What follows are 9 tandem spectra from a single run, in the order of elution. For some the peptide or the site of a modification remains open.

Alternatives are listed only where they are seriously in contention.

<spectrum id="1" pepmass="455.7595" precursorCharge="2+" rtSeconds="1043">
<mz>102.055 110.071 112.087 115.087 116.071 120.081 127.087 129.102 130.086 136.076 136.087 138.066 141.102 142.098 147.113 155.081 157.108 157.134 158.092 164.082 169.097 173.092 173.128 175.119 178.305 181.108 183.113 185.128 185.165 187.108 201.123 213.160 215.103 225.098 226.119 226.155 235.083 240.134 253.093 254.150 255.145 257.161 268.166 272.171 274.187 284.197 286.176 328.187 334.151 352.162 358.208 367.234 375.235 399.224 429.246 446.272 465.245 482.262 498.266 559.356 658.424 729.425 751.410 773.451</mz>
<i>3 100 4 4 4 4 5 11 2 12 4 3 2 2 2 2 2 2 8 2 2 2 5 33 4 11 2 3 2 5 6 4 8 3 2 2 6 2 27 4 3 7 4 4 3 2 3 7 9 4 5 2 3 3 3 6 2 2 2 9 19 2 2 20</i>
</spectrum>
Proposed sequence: HDVLATVR
Certainty: firm
Fragment ions: 175.119 [y1] | 274.187 [y2] | 375.235 [y3] | 446.272 [y4] | 559.356 [y5] | 658.424 [y6] | 773.451 [y7] | 253.093 [b2] | 352.162 [b3] | 465.245 [b4] | 157.108 [y1-H2O] | 158.092 [y1-NH3] | 257.161 [y2-NH3] | 358.208 [y3-NH3] | 429.246 [y4-NH3] | 235.083 [b2-H2O] | 334.151 [b3-H2O] | 225.098 [a2] | 155.081 [internal-AT-H2O] | 157.134 [internal-LA-CO] | 173.092 [internal-AT] | 173.128 [internal-TV-CO] | 183.113 [internal-TV-H2O] | 185.128 [internal-LA] | 185.165 [internal-VL-CO] | 187.108 [internal-DV-CO] | 201.123 [internal-TV] | 213.160 [internal-VL] | 215.103 [internal-DV] | 268.166 [internal-LAT-H2O] | 284.197 [internal-VLA] | 286.176 [internal-LAT] | 328.187 [internal-DVL] | 399.224 [internal-DVLA] | 110.071 [H immonium] | 112.087 [R-NH3 immonium]

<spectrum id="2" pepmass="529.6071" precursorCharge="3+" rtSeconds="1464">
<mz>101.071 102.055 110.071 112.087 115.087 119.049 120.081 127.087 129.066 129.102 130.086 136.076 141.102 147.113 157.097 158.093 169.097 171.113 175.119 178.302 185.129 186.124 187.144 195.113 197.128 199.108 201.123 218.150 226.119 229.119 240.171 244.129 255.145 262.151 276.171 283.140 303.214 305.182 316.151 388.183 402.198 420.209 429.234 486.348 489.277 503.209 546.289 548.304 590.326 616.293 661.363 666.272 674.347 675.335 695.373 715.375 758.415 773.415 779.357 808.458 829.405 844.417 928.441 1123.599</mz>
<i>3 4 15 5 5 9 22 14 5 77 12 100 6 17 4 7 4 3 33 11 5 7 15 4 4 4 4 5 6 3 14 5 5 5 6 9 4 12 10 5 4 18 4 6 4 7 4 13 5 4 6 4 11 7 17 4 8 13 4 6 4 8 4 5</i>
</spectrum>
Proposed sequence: YN[Deamidated]GKSDLLFKDSAK
Certainty: good
Fragment ions: 147.113 [y1] | 218.150 [y2] | 305.182 [y3] | 420.209 [y4] | 548.304 [y5] | 695.373 [y6] | 808.458 [y7] | 1123.599 [y10] | 666.272 [b6] | 779.357 [b7] | 129.102 [y1-H2O] | 130.086 [y1-NH3] | 201.123 [y2-NH3] | 402.198 [y4-H2O] | 316.151 [internal-SDL] | 388.183 [internal-N[Deamidated]GKS] | 429.234 [internal-SDLL] | 120.081 [F immonium] | 136.076 [Y immonium]

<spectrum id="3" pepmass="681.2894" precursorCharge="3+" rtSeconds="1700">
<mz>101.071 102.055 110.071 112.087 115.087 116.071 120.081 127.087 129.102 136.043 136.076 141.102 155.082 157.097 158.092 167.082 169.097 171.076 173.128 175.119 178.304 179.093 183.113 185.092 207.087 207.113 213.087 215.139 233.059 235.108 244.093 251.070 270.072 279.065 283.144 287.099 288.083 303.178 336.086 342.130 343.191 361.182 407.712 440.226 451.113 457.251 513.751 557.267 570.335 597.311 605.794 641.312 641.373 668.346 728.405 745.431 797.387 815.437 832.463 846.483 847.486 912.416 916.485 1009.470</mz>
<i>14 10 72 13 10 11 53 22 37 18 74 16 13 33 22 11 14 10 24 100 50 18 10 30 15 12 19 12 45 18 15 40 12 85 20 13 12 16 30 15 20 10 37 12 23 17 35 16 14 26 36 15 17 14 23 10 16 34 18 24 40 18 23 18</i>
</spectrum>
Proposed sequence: M[Dioxidation]DGDFYAPSPDEAPRGER
Certainty: good
Fragment ions: 175.119 [y1] | 361.182 [y3] | 343.191 [y6 2+] | 407.712 [y7 2+] | 513.751 [y9 2+] | 557.267 [y10 2+] | 605.794 [y11 2+] | 641.312 [y12 2+] | 279.065 [b2] | 336.086 [b3] | 451.113 [b4] | 158.092 [y1-NH3] | 597.311 [y5-NH3] | 668.346 [y6-NH3] | 797.387 [y7-NH3] | 912.416 [y8-NH3] | 1009.470 [y9-NH3] | 136.043 [a1] | 251.070 [a2] | 141.102 [internal-AP-CO] | 157.097 [internal-PS-CO] | 167.082 [internal-PS-H2O] | 169.097 [internal-AP] | 185.092 [internal-PS] | 207.113 [internal-YA-CO] | 213.087 [internal-PD] | 235.108 [internal-YA] | 288.083 [internal-DGD] | 342.130 [internal-PDE] | 440.226 [internal-PRGE] | 102.055 [E immonium] | 112.087 [R-NH3 immonium] | 120.081 [F immonium] | 136.076 [Y immonium]

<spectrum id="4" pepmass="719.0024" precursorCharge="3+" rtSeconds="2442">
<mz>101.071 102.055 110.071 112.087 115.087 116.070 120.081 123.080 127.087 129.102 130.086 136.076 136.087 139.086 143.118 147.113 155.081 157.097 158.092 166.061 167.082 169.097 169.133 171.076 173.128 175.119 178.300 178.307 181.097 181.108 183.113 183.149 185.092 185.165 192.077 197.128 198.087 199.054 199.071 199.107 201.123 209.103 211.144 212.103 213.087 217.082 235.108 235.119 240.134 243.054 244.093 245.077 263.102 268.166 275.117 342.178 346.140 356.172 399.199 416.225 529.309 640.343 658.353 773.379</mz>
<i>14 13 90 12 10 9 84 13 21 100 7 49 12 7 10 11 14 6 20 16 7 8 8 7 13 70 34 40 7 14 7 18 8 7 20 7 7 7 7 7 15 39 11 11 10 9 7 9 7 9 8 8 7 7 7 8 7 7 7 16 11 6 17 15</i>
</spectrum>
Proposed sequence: AHFDQSGFDTFKDELGPSR isolated at M+1
Certainty: good
Fragment ions: 175.119 [y1] | 416.225 [y4] | 529.309 [y5] | 658.353 [y6] | 773.379 [y7] | 209.103 [b2] | 356.172 [b3] | 158.092 [y1-NH3] | 342.178 [y3-NH3] | 399.199 [y4-NH3] | 640.343 [y6-H2O] | 181.108 [a2] | 268.166 [internal-LGP] | 101.071 [Q immonium] | 102.055 [E immonium] | 110.071 [H immonium] | 112.087 [R-NH3 immonium] | 120.081 [F immonium]

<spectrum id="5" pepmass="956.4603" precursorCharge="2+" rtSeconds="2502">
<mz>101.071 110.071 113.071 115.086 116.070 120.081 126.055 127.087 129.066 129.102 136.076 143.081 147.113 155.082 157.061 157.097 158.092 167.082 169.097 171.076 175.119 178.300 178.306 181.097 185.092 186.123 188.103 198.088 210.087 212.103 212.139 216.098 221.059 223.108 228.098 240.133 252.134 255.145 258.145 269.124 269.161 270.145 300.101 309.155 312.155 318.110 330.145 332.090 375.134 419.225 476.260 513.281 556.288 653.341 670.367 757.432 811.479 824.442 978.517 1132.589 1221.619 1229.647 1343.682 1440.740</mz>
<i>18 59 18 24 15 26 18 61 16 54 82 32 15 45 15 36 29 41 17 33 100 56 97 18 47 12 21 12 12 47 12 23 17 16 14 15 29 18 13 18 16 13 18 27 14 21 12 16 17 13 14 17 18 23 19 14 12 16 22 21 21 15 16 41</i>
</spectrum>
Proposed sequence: GP[Oxidation]M[Oxidation]GPPGGPPGGPPGPPPFGR
Certainty: fair
Fragment ions: 175.119 [y1] | 476.260 [y4] | 670.367 [y6] | 824.442 [y8] | 978.517 [y10] | 1132.589 [y12] | 1229.647 [y13] | 1343.682 [y15] | 1440.740 [y16] | 171.076 [b2] | 318.110 [b3] | 375.134 [b4] | 158.092 [y1-NH3] | 556.288 [y5-NH3] | 653.341 [y6-NH3] | 300.101 [b3-H2O] | 143.081 [a2] | 212.103 [internal-PGG] | 252.134 [internal-GPP] | 309.155 [internal-GPPG] | 120.081 [F immonium]

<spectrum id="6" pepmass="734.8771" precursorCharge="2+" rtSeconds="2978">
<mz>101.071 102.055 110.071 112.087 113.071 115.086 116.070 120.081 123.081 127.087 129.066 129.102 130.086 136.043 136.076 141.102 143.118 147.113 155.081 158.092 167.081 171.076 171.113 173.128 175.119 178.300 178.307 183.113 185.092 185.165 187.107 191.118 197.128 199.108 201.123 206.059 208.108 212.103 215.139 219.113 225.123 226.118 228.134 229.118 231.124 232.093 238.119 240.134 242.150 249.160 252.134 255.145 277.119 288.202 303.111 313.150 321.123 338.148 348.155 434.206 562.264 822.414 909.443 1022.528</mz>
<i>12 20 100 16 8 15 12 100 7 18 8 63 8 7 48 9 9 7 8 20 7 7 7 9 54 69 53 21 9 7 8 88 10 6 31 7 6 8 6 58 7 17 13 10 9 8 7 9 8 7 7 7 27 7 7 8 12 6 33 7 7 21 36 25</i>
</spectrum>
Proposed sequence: AFEVLSGSVQLM[Dioxidation]R
Certainty: good
Fragment ions: 175.119 [y1] | 338.148 [y2] | 822.414 [y7] | 909.443 [y8] | 1022.528 [y9] | 219.113 [b2] | 348.155 [b3] | 158.092 [y1-NH3] | 321.123 [y2-NH3] | 434.206 [y3-NH3] | 562.264 [y4-NH3] | 191.118 [a2] | 232.093 [internal-SGS] | 101.071 [Q immonium] | 102.055 [E immonium] | 112.087 [R-NH3 immonium] | 120.081 [F immonium]

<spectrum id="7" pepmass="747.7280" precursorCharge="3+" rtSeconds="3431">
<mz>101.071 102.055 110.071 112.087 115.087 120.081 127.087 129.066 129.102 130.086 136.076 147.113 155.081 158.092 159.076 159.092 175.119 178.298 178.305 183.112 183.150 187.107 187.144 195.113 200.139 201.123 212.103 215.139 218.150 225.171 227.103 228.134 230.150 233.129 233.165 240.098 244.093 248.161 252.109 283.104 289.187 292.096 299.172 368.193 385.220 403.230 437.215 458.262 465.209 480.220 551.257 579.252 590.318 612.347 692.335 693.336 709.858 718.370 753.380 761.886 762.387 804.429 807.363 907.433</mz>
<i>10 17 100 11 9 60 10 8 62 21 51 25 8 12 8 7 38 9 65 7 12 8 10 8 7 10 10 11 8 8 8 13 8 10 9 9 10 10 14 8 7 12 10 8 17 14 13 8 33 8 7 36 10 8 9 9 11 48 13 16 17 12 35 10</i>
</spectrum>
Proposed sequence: RIDNIFREYIDSLPPYTK isolated at M+1
Certainty: good
Fragment ions: 147.113 [y1] | 248.161 [y2] | 403.230 [y7 2+] | 385.220 [b3] | 612.347 [b5] | 458.262 [b7 2+] | 718.370 [b11 2+] | 761.886 [b12 2+] | 129.102 [y1-H2O] | 130.086 [y1-NH3] | 230.150 [y2-H2O] | 127.087 [b2-NH3 2+] | 368.193 [b3-NH3] | 709.858 [b11-NH3 2+] | 753.380 [b12-NH3 2+] | 102.055 [E immonium] | 112.087 [R-NH3 immonium] | 120.081 [F immonium] | 136.076 [Y immonium] | 762.387 [b12 2+ isotope]

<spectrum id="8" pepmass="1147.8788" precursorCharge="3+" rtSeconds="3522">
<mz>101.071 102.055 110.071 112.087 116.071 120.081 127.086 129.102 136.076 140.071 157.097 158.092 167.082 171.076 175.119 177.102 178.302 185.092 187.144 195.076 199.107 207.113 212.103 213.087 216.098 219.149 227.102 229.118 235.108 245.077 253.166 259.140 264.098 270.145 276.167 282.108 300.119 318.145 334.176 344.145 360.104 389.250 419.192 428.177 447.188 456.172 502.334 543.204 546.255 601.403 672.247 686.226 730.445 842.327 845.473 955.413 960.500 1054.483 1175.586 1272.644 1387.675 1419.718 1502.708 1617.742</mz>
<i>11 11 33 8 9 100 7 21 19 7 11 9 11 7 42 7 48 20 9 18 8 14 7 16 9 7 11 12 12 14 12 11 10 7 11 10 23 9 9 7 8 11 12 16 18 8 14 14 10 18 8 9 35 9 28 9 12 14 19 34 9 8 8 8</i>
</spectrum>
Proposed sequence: ETSFVVIRPEGGDDDEAGFFPSQDDEVLLTR isolated at M+1
Certainty: good
Fragment ions: 175.119 [y1] | 276.167 [y2] | 389.250 [y3] | 502.334 [y4] | 601.403 [y5] | 730.445 [y6] | 845.473 [y7] | 960.500 [y8] | 1175.586 [y10] | 1419.718 [y12] | 1387.675 [b13] | 1502.708 [b14] | 1617.742 [b15] | 158.092 [y1-NH3] | 259.140 [y2-NH3] | 213.087 [b2-H2O] | 300.119 [b3-H2O] | 447.188 [b4-H2O] | 546.255 [b5-H2O] | 102.055 [a1] | 157.097 [internal-PS-CO] | 167.082 [internal-PS-H2O] | 185.092 [internal-PS] | 199.107 [internal-PE-CO] | 207.113 [internal-SF-CO] | 216.098 [internal-SQ] | 227.102 [internal-PE] | 229.118 [internal-EV] | 235.108 [internal-SF] | 245.077 [internal-DE] | 334.176 [internal-SFV] | 344.145 [internal-DEV] | 360.104 [internal-DDE] | 428.177 [internal-PSQD] | 456.172 [internal-PEGGD] | 543.204 [internal-PSQDD] | 672.247 [internal-PSQDDE] | 101.071 [Q immonium] | 112.087 [R-NH3 immonium] | 120.081 [F immonium]

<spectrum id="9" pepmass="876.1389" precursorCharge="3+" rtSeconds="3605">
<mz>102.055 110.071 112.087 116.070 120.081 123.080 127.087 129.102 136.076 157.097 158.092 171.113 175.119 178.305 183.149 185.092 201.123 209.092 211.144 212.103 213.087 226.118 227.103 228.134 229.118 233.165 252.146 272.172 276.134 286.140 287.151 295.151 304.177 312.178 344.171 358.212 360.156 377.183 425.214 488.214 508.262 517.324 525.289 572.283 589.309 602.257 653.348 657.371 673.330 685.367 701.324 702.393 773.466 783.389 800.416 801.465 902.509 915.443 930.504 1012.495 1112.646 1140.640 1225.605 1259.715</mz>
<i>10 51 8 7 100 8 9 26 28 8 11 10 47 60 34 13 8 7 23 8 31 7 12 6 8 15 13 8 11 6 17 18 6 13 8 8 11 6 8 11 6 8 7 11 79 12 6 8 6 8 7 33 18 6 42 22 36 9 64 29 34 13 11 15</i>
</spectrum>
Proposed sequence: FRGLDLVEPLFLGGVPDFQNVHR isolated at M+1
Certainty: firm
Fragment ions: 175.119 [y1] | 312.178 [y2] | 525.289 [y4] | 653.348 [y5] | 800.416 [y6] | 915.443 [y7] | 1012.495 [y8] | 1225.605 [y11] | 304.177 [b2] | 589.309 [b5] | 702.393 [b6] | 801.465 [b7] | 930.504 [b8] | 1140.640 [b10] | 158.092 [y1-NH3] | 295.151 [y2-NH3] | 508.262 [y4-NH3] | 783.389 [y6-NH3] | 287.151 [b2-NH3] | 344.171 [b3-NH3] | 572.283 [b5-NH3] | 685.367 [b6-NH3] | 773.466 [a7] | 902.509 [a8] | 1112.646 [a10] | 129.102 [internal-GV-CO] | 157.097 [internal-GV] | 171.113 [internal-GL] | 183.149 [internal-PL-CO] | 185.092 [internal-PD-CO] | 201.123 [internal-LD-CO] | 209.092 [internal-EP-H2O] | 211.144 [internal-PL] | 213.087 [internal-PD] | 227.103 [internal-EP] | 228.134 [internal-LGG] | 229.118 [internal-LD] | 276.134 [internal-FQ] | 286.140 [internal-GLD] | 358.212 [internal-PLF] | 360.156 [internal-PDF] | 488.214 [internal-PDFQ] | 602.257 [internal-PDFQN] | 701.324 [internal-PDFQNV] | 102.055 [E immonium] | 110.071 [H immonium] | 112.087 [R-NH3 immonium] | 120.081 [F immonium]

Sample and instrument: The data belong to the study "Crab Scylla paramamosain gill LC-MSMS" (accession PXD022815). The specimen is from Scylla paramamosain. Label-free proteomics of mud crab gills to study responses to low (5 ppt) and high (33 ppt) salinity compared with 25 ppt control, after 6 hours and 10 days of exposure. Three individuals per group were sampled. The digesting enzyme was trypsin. Run on Orbitrap Fusion Lumos, fragmented with HCD.